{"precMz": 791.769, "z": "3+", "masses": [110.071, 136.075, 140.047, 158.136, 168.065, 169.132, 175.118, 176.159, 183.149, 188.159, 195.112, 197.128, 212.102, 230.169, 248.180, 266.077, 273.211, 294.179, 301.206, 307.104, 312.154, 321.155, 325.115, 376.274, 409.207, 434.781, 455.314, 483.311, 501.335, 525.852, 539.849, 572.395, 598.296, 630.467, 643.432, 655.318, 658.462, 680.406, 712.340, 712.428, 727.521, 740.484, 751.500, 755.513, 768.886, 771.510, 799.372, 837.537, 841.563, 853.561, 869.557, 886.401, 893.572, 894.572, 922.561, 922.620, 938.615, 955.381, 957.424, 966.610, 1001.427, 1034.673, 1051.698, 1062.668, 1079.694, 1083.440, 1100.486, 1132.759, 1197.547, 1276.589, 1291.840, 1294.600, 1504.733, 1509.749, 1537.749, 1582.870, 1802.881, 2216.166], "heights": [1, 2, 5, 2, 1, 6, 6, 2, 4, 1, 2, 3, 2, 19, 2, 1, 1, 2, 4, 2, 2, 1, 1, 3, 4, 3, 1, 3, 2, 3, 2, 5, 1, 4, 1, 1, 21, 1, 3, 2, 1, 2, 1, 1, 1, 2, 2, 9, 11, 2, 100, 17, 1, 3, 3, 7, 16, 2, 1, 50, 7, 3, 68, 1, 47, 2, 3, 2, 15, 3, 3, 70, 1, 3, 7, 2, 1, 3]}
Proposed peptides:
1. (tmt)-AK(tmt)PNPIPPVDSSGGPYYR [near certain, 99%]
Modified residues: a TMT 6/10/11-plex tag on the N-terminus and a TMT 6/10/11-plex tag on K2
Backbone bonds with an ion: 15 of 17
Species: Nematostella vectensis
Precursor neutral mass: 2372.285 Da
Residues the ladder does not order: P15-Y17
Fragment assignments: 136.075 -> immonium Y; 169.132 -> int(PV-CO); 175.118 -> y1; 195.112 -> int(PP); 197.128 -> int(PV); 212.102 -> int(PN); 230.169 -> cleaved tag; 273.211 -> a1; 294.179 -> int(PPV); 301.206 -> b1; 312.154 -> int(PVD); 321.155 -> y2-NH3; 409.207 -> int(PPVD); 455.314 -> int(K(tmt)P); 598.296 -> y4; 630.467 -> a2; 655.318 -> y5; 658.462 -> b2; 712.340 -> y6; 727.521 -> a3; 755.513 -> b3; 799.372 -> y7; 841.563 -> a4; 869.557 -> b4; 886.401 -> y8; 938.615 -> a5; 966.610 -> b5; 1001.427 -> y9; 1051.698 -> a6; 1062.668 -> b6-NH3; 1079.694 -> b6; 1100.486 -> y10; 1197.547 -> y11; 1276.589 -> y12-H2O; 1294.600 -> y12; 1504.733 -> y14

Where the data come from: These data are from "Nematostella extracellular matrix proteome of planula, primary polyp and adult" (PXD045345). Source organism: Nematostella vectensis. Digestion protease: trypsin. Instrument: Q Exactive.